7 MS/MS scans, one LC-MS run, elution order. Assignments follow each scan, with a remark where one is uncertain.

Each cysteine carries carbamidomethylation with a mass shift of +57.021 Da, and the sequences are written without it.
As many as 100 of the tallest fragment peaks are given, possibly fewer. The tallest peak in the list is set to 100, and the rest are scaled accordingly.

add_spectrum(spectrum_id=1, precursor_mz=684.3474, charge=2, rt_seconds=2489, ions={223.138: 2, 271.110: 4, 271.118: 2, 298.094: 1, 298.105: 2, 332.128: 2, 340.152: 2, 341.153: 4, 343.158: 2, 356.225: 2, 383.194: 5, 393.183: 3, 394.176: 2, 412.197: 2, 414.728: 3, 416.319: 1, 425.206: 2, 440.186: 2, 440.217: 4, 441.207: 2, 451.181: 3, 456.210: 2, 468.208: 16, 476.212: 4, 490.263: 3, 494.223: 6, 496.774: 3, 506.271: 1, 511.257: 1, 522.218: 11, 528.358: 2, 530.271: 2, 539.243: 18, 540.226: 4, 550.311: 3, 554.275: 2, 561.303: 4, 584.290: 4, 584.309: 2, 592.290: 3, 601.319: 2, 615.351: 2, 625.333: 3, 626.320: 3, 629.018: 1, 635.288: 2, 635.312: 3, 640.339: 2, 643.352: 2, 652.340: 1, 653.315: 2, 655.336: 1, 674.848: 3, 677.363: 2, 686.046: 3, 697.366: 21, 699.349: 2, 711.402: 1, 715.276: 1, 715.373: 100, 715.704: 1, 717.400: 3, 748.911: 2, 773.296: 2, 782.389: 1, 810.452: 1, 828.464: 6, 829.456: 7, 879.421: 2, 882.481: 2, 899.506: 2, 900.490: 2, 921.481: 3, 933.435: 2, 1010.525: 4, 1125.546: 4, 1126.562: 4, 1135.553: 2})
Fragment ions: 490.26 is y4 | 561.30 is y5 | 715.37 is y7 | 828.46 is y8 | 414.73 is y8^2 | 899.51 is y9 | 1010.53 is y10 | 1125.55 is y11 | 540.23 is b5 | 653.32 is b6 | 697.37 is y7-H2O | 810.45 is y8-H2O | 882.48 is y9-NH3 | 554.28 is y11-H2O^2 | 340.15 is b3-H2O | 451.18 is b4-H2O | 522.22 is b5-H2O | 635.31 is b6-H2O | 298.11 is internal DQ[Ammonia-loss]A
Peptide: EIDQ[Ammonia-loss]ALPGASVER
Est. probability: 0.75
Precursor neutral mass: 1366.680 Da

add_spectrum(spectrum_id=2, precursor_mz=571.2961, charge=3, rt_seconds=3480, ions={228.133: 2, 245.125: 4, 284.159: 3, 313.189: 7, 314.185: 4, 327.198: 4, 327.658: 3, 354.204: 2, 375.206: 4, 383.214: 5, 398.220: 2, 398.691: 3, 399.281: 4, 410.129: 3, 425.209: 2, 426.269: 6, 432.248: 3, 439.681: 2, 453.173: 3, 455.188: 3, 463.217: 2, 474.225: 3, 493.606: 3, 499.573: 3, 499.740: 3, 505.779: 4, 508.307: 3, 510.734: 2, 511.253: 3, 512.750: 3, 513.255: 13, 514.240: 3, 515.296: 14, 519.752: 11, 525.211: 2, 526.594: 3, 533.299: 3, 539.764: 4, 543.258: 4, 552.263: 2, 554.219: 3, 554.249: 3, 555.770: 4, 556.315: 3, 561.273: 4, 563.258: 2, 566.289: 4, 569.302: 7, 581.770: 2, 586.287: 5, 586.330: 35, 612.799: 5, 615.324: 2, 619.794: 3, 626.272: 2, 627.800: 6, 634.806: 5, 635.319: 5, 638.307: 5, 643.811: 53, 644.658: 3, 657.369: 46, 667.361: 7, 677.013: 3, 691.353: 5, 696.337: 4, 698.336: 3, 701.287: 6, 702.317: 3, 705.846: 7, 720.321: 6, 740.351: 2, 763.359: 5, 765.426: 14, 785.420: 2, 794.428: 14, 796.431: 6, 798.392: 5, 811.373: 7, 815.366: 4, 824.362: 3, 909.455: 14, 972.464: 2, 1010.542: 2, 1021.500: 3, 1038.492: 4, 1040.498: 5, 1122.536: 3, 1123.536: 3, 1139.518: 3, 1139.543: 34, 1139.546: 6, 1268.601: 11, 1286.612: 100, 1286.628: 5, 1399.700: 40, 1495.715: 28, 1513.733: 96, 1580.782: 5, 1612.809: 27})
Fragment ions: 515.30 is y5 | 586.33 is y6 | 657.37 is y7 | 794.43 is y8 | 909.46 is y9 | 1038.49 is y10 | 519.75 is y10^2 | 1139.54 is y11 | 1286.61 is y12 | 643.81 is y12^2 | 1399.70 is y13 | 1513.73 is y14 | 1612.81 is y15 | 313.19 is b3 | 426.27 is b4 | 245.13 is y2-NH3 | 569.30 is y6-NH3 | 561.27 is y11-H2O^2 | 1268.60 is y12-H2O | 634.81 is y12-H2O^2 | 691.35 is y13-H2O^2 | 798.39 is y15-NH3^2 | 556.32 is b5-NH3 | 785.42 is b7-H2O | 228.13 is internal NL | 375.21 is internal NLF | 453.17 is internal EDHA
Peptide: VVNLFTEDHAALT[Dehydrated]GSR
Est. probability: 0.70
Other contenders: VVNLFTEDHAALTGS[Dehydrated]R (prob. 0.15)
Same sequence; the site is what is uncertain.
Precursor neutral mass: 1710.866 Da

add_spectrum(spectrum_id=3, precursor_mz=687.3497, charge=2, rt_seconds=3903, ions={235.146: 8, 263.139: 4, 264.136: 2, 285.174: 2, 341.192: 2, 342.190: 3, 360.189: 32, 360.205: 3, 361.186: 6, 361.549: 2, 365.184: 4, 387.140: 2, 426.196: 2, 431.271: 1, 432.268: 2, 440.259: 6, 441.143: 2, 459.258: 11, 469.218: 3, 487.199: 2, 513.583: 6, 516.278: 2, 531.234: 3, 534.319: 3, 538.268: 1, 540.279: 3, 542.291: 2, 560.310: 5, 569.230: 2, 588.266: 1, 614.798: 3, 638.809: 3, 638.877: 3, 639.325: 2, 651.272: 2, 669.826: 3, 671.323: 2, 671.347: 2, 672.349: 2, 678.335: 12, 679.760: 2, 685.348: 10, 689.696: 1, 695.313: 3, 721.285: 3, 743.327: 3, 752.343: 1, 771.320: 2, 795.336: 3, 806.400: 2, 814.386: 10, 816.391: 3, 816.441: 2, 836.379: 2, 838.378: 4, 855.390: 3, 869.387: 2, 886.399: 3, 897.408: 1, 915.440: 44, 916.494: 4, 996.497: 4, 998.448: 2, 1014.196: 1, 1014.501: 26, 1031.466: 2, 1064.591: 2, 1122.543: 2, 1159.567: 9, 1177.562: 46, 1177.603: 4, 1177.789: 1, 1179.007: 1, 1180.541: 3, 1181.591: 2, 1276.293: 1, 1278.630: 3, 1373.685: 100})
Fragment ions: 341.19 is y3 | 440.26 is y4 | 685.35 is y6 | 814.39 is y7 | 915.44 is y8 | 1014.50 is y9 | 1177.56 is y10 | 638.81 is y11^2 | 360.19 is b3 | 459.26 is b4 | 560.31 is b5 | 897.41 is y8-H2O | 996.50 is y9-H2O | 1159.57 is y10-H2O | 542.29 is b5-H2O | 671.35 is b6-H2O | 678.34 is prec-H2O^2 | 1373.69 is prec | 263.14 is internal VY
Peptide: PVYVTENMVGHK
Est. probability: 0.99
Modifications: none | Formula: C61H96N16O18S | Protein's organism: Flavobacterium johnsoniae | Precursor neutral mass: 1372.685 Da

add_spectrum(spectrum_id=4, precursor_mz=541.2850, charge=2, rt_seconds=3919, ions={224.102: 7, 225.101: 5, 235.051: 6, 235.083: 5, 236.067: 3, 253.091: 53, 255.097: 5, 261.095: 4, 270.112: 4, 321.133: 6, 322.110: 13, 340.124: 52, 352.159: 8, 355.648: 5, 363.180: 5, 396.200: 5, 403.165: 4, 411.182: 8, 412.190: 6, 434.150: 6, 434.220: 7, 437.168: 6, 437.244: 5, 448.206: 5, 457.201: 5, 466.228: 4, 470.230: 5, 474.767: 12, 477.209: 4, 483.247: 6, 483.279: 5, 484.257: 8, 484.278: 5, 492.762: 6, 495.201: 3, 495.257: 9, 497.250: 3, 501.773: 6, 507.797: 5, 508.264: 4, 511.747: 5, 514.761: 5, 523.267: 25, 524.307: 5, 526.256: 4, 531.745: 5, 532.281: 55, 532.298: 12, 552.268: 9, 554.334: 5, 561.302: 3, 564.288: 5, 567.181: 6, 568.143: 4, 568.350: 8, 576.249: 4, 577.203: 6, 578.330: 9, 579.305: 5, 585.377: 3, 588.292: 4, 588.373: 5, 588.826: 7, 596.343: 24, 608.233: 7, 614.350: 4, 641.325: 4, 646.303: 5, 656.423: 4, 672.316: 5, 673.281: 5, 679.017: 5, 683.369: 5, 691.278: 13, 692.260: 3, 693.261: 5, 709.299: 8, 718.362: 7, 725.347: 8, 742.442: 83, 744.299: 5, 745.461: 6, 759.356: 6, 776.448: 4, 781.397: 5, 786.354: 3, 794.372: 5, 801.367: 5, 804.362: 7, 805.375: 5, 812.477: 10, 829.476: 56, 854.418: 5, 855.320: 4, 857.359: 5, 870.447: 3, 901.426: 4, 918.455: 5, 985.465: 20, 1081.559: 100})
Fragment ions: 588.37 is y5 | 742.44 is y7 | 829.48 is y8 | 253.09 is b2 | 340.12 is b3 | 608.23 is b6 | 709.30 is b7 | 474.77 is y9-H2O^2 | 235.08 is b2-H2O | 322.11 is b3-H2O | 691.28 is b7-H2O | 692.26 is b7-NH3 | 804.36 is b8-H2O | 225.10 is a2 | 532.28 is prec-H2O^2 | 1081.56 is prec
Peptide: DHSPGNTLIK
Est. probability: 0.98
Modifications: none | Formula: C46H76N14O16 | Precursor neutral mass: 1080.555 Da

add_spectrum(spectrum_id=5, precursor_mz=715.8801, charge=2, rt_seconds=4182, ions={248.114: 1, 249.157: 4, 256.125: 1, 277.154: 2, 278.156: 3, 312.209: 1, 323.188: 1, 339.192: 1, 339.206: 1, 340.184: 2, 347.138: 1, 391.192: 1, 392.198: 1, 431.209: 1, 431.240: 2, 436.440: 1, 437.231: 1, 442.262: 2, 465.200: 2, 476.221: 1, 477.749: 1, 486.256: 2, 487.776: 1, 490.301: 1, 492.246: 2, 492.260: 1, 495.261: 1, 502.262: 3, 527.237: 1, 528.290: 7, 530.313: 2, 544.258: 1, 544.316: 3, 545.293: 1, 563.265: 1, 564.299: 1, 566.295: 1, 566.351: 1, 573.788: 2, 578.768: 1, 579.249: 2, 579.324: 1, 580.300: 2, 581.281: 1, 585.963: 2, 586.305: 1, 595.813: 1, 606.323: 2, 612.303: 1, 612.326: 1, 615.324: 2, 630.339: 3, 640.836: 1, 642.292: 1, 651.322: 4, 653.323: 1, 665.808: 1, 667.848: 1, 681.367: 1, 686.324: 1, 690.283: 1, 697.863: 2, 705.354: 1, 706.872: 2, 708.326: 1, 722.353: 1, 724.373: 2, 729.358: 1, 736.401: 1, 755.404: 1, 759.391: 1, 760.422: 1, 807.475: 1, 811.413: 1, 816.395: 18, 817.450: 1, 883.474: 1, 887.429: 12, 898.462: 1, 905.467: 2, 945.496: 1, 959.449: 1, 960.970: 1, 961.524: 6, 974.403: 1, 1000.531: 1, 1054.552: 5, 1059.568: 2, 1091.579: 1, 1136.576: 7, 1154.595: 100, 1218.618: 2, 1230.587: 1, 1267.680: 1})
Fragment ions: 431.21 is y4 | 729.36 is y7 | 816.40 is y8 | 887.43 is y9 | 1154.60 is y12 | 1267.68 is y13 | 277.15 is b2 | 544.32 is b5 | 759.39 is b8 | 1000.53 is b10 | 492.25 is y10-NH3^2 | 1136.58 is y12-H2O | 249.16 is a2 | 706.87 is prec-H2O^2
Peptide: YLPGLASGQIHGAF
Est. probability: 0.95
Modifications: none | Formula: C67H99N17O18 | Precursor neutral mass: 1429.746 Da

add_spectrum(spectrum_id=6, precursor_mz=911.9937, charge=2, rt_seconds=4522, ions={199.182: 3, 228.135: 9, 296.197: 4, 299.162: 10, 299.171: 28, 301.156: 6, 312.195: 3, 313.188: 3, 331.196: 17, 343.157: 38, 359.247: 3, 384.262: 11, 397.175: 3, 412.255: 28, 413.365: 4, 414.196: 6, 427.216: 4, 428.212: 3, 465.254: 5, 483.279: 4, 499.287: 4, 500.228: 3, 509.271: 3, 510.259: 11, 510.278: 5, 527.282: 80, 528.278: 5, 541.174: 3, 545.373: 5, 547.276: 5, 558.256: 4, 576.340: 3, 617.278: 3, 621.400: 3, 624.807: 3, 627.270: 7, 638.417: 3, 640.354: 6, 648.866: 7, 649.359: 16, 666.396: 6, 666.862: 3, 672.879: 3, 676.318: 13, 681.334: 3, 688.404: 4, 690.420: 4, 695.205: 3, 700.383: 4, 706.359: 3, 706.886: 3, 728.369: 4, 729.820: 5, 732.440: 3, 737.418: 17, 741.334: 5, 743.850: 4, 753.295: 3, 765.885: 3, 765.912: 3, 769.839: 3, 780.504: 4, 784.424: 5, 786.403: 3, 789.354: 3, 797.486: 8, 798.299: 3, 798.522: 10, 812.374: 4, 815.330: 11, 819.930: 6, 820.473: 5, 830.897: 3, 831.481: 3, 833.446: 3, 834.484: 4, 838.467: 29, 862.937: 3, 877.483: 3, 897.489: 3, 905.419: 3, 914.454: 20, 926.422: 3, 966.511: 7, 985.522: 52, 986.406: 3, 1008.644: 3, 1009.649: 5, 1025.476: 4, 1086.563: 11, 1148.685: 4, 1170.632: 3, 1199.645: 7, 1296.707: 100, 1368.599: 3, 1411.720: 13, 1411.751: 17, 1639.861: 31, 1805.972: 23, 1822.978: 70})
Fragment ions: 331.20 is y3 | 547.28 is y5 | 676.32 is y6 | 985.52 is y9 | 1086.56 is y10 | 1199.65 is y11 | 1296.71 is y12 | 648.87 is y12^2 | 1411.72 is y13 | 706.36 is y13^2 | 819.93 is y15^2 | 299.17 is b3 | 412.26 is b4 | 527.28 is b5 | 737.42 is b7 | 838.47 is b8 | 313.19 is y3-H2O | 428.21 is y4-H2O | 640.35 is y12-NH3^2 | 509.27 is b5-H2O | 510.26 is b5-NH3 | 384.26 is a4 | 499.29 is a5 | 1822.98 is prec | 228.14 is internal IN | 427.22 is internal DPLT | 621.40 is internal PLTPVI
Peptide: AINLDPLTPVIETDPSK
Est. probability: 0.99
Modifications: none | Formula: C81H135N19O28 | Protein's organism: Flavobacterium johnsoniae | Precursor neutral mass: 1821.973 Da

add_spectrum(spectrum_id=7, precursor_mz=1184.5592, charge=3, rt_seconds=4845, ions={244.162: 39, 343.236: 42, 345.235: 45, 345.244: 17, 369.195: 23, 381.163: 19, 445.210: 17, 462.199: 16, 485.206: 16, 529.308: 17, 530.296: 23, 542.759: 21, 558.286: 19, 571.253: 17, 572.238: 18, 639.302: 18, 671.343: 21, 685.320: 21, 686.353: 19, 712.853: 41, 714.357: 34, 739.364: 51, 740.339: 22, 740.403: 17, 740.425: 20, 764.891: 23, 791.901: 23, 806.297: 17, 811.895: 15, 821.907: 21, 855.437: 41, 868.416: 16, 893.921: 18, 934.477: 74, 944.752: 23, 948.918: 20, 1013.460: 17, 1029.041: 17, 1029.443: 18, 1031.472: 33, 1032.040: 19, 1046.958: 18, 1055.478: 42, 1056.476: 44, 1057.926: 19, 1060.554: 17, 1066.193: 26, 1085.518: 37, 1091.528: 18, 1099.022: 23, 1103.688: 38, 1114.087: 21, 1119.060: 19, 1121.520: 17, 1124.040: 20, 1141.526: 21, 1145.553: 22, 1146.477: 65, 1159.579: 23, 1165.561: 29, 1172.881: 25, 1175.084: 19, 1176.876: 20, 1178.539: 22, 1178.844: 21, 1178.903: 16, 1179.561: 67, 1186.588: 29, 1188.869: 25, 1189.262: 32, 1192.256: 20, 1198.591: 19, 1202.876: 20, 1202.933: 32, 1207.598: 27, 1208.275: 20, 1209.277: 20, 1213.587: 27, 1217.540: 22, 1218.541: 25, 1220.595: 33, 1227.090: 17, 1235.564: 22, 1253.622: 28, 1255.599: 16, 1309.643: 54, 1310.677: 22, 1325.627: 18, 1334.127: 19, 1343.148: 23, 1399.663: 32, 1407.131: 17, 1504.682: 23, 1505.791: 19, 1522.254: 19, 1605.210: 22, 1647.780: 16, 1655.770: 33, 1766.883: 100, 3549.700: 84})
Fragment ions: 244.16 is y2 | 343.24 is y3 | 529.31 is y4 | 740.40 is y6 | 855.44 is y7 | 1253.62 is y11 | 1766.88 is y17 | 1175.08 is y23^2 | 1407.13 is y27^2 | 739.36 is b6 | 868.42 is b7 | 1031.47 is b8 | 1146.48 is b9 | 1179.56 is y10-NH3 | 1334.13 is y26-NH3^2 | 558.29 is b5-H2O | 1013.46 is b8-H2O | 1178.54 is prec-H2O^3 | 1178.90 is prec-NH3^3
Peptide: DLLSFYEYDGDN[Deamidated]GPVVQGSALGGLNNDPNWVPK
Est. probability: 0.80
Precursor neutral mass: 3550.656 Da

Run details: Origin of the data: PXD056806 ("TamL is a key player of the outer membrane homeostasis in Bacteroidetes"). Taxonomy: Flavobacterium johnsoniae. Protease: trypsin. What were the spectra measured on? timsTOF Pro.